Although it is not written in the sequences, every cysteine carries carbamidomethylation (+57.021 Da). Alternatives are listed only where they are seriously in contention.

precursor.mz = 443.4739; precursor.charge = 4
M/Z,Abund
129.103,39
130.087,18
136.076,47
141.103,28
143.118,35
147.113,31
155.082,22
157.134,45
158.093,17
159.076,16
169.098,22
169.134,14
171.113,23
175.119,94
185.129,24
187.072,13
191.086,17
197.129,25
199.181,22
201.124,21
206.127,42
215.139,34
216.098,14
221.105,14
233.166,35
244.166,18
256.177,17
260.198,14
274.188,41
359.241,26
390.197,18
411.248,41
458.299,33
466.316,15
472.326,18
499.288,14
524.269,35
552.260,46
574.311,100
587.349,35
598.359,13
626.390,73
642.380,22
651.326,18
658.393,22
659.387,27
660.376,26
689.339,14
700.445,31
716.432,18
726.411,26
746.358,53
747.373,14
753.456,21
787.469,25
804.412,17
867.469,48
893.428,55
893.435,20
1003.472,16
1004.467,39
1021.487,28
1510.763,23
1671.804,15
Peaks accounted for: y4 = 574.311, y1 = 175.119, y7 = 893.428, y6 = 746.358, immonium Y = 136.076, int(PGLM[Oxidation]H) = 552.260, y3++ = 206.127, y2 = 274.188, y3 = 411.248, y8-NH3 = 1004.467, y8 = 1021.487, b2 = 197.129, y13-CH4SO = 1510.763, b6 = 651.326, y1-NH3 = 158.093, y2-H2O = 256.177, y8-H2O = 1003.472, y14 = 1671.804, a2 = 169.134, y5 = 689.339
Best match: VPGLM[Oxidation]HVQFGDYHVR
Conf.: firm, 98%
Modified residues: oxidation on M5 | Elemental formula: C80H119N23O21S | Error: -0.4 ppm | Explained intensity: 40% | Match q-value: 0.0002 | Source protein: Inositol-3-phosphate synthase (ino1, A0ABY3Z214) | Protein positions: 34-48 | Species: Streptomyces rimosus

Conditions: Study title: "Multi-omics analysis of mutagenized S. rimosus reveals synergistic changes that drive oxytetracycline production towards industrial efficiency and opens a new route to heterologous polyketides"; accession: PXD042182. Source species: Streptomyces rimosus subsp. rimosus. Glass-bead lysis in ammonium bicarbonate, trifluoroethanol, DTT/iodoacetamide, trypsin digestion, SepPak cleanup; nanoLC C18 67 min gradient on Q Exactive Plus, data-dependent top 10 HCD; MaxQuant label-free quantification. The sample: material: cells. The digesting enzyme was trypsin. Fragment m/z values are singly charged equivalents where a charge could be assigned, and as recorded otherwise.